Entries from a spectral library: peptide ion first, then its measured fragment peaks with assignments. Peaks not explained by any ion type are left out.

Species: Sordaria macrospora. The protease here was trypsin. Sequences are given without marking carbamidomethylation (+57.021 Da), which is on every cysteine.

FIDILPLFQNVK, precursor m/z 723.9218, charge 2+
mz[120.078]=34 imm. F
mz[129.102]=3 y1-H2O
mz[147.112]=2 y1
mz[183.149]=5 int. LP-CO
mz[201.123]=10 int. ID-CO
mz[211.144]=5 int. LP
mz[229.118]=10 int. ID
mz[233.164]=50 a2
mz[261.159]=27 b2
mz[342.202]=18 int. IDI
mz[360.225]=3 y3
mz[376.186]=65 b3
mz[461.277]=18 a4
mz[471.254]=3 b4-H2O
mz[486.268]=4 int. PLFQ
mz[488.279]=8 y4
mz[489.271]=19 b4
mz[635.351]=11 y5
mz[699.383]=13 int. PLFQNV
mz[748.429]=2 y6
mz[845.489]=100 y7
mz[958.572]=23 y8
mz[1071.652]=4 y9
mz[1186.672]=16 y10
Conf.: 99%

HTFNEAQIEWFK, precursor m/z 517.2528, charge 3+
mz[110.069]=25 imm. H
mz[120.081]=19 imm. F
mz[129.102]=14 y1-H2O
mz[130.086]=7 y1-NH3
mz[147.113]=15 y1
mz[159.092]=30 imm. W
mz[239.114]=31 b2
mz[243.134]=7 int. IE
mz[294.181]=31 y2
mz[316.128]=10 int. EW
mz[386.182]=16 b3
mz[480.259]=28 y3
mz[482.212]=8 b4-H2O
mz[500.225]=50 b4
mz[591.293]=13 y4-H2O
mz[601.274]=10 a5
mz[609.302]=31 y4
mz[611.255]=11 b5-H2O
mz[629.268]=100 b5
mz[700.305]=15 b6
mz[722.389]=36 y5
mz[828.362]=12 b7
mz[832.433]=10 y6-H2O
mz[833.424]=33 y6-NH3
mz[850.450]=22 y6
mz[921.476]=7 y7
Conf.: 99%

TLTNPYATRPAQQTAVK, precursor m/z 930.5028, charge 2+
mz[129.101]=12 y1-H2O
mz[130.086]=7 y1-NH3
mz[147.113]=23 y1
mz[187.144]=48 a2
mz[215.139]=47 b2
mz[216.098]=16 int. TN
mz[246.181]=25 y2
mz[298.177]=13 b3-H2O
mz[316.186]=15 b3
mz[317.217]=13 y3
mz[412.220]=16 b4-H2O
mz[418.266]=15 y4
mz[430.232]=11 b4
mz[589.311]=6 int. PYATR
mz[715.892]=19 y13++
mz[772.908]=13 y14++
mz[823.441]=16 y15++
mz[842.472]=26 y8
mz[921.498]=13 parent-H2O++
mz[921.983]=8 parent-NH3++
mz[998.573]=10 y9
mz[1018.531]=32 b9
mz[1099.618]=19 y10
mz[1170.662]=20 y11
mz[1314.682]=14 b12
mz[1333.724]=13 y12
mz[1413.729]=11 y13-NH3
mz[1430.776]=100 y13
mz[1442.734]=10 b13
mz[1543.786]=12 b14
mz[1544.808]=15 y14
mz[1586.823]=11 a15
mz[1614.809]=30 b15
mz[1645.859]=19 y15
mz[1713.901]=22 b16
Conf.: 99%

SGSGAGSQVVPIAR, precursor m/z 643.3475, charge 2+
mz[145.061]=10 b2
mz[175.119]=15 y1
mz[214.083]=5 b3-H2O
mz[216.098]=5 int. SQ
mz[271.103]=13 b4-H2O
mz[273.121]=7 int. GSQ
mz[332.158]=5 a5
mz[342.140]=12 b5-H2O
mz[360.151]=11 b5
mz[399.161]=9 b6-H2O
mz[439.270]=6 y4-NH3
mz[456.293]=100 y4
mz[486.196]=4 b7-H2O
mz[555.362]=45 y5
mz[632.263]=5 b8
mz[634.338]=7 parent-H2O++
mz[654.429]=41 y6
mz[713.315]=12 b9-H2O
mz[782.489]=24 y7
mz[869.521]=32 y8
mz[926.540]=76 y9
mz[997.577]=13 y10
mz[1054.592]=11 y11
Conf.: 99%

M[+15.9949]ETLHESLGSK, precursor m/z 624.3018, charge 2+
mz[86.096]=29 imm. L/I
mz[110.071]=29 imm. H
mz[129.102]=100 y1-H2O
mz[130.086]=21 y1-NH3
mz[147.113]=47 y1
mz[234.144]=6 y2
mz[249.090]=14 a2
mz[277.085]=20 b2
mz[291.166]=17 y3
mz[360.121]=7 b3-H2O
mz[378.133]=8 b3
mz[379.196]=9 y7++
mz[477.258]=7 y9-H2O++
mz[486.259]=5 y9++
mz[491.282]=16 y5
mz[592.301]=90 parent-CH4SO++
mz[620.322]=29 y6
mz[757.390]=48 y7
mz[870.467]=31 y8
mz[971.506]=30 y9
Conf.: 99%

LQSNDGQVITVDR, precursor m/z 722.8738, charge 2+
mz[101.071]=2 imm. Q
mz[175.119]=17 y1
mz[198.088]=2 int. QS-H2O
mz[202.082]=2 int. SN
mz[214.154]=3 a2
mz[216.098]=1 int. QS
mz[225.123]=17 b2-NH3
mz[242.150]=33 b2
mz[290.145]=9 y2
mz[329.181]=4 b3
mz[389.214]=7 y3
mz[490.262]=37 y4
mz[541.227]=1 b5-NH3
mz[558.251]=2 b5
mz[597.259]=2 b6-H2O
mz[603.347]=28 y5
mz[657.320]=2 y12-H2O++
mz[702.414]=28 y6
mz[830.467]=7 y7
mz[887.495]=37 y8
mz[1002.521]=19 y9
mz[1116.567]=19 y10
mz[1185.583]=5 y11-H2O
mz[1203.595]=100 y11
Conf.: 99%